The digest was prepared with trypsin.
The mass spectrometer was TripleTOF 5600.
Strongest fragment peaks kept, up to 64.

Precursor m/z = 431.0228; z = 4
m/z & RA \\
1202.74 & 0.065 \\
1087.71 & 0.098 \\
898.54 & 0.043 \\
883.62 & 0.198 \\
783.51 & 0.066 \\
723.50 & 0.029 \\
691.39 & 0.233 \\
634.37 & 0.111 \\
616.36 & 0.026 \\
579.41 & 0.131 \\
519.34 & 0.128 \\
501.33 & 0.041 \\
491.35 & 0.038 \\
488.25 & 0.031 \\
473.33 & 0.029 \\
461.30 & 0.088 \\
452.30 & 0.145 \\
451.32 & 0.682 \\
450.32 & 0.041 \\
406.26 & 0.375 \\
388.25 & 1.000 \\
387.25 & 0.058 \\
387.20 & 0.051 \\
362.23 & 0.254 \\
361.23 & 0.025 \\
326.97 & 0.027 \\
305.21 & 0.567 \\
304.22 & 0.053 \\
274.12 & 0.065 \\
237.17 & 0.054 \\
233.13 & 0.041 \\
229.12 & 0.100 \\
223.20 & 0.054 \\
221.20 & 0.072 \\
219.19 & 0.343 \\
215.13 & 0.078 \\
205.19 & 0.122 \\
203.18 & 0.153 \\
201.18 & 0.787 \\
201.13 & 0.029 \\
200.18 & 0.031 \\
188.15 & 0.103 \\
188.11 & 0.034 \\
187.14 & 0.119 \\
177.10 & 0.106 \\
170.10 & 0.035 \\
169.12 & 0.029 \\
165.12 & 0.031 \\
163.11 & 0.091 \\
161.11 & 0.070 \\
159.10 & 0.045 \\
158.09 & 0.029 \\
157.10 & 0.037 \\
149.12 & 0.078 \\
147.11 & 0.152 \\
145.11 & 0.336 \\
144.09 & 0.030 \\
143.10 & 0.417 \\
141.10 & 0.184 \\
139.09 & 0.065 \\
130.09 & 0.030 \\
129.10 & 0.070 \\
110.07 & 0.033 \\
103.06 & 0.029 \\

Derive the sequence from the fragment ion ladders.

The precursor sits at m/z 431.0228 with charge 4+, so the neutral mass is 1720.062 Da.

y ladder, read from the C-terminal end, beginning with water plus a proton (19.018):
y1 451.32: +432.30 = K(+304.21)
y2 883.62: +432.30 = K(+304.21)
y4 1087.71: +204.09 = tentatively F + G, order unknown
y5 1202.74: +115.03 = D
Delta (MH+ - last y): 518.33 = tentatively L/I + T, after taking off the terminal +304.21, order unknown

b series, N-terminal residue first, counted from a proton (1.007):
b1 406.26: +405.25 = T with the terminal +304.21
b2 519.34: +113.08 = L/I
b3 634.37: +115.03 = D
b4 691.39: +57.02 = G
Between the last b ion and the whole peptide (MH+ - H2O): 1011.67 = a gap (residues unknown)

Across the two ladders, b 691.39 to the complement of y 883.62: 147.07 = F

With a calculated mass of 1720.065 Da, [iTRAQ8plex]-TLDGFK[iTRAQ8plex]K[iTRAQ8plex] is the matched peptide. Telling L from I takes more than these masses.

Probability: 99%
Annotated peaks:
ion	m/z
whole tag	305.21
b1	406.26
y1	451.32
a2	491.35
b2-H2O	501.33
b2	519.34
b3-H2O	616.36
b3	634.37
b4	691.39
y2	883.62
y4	1087.71
y5	1202.74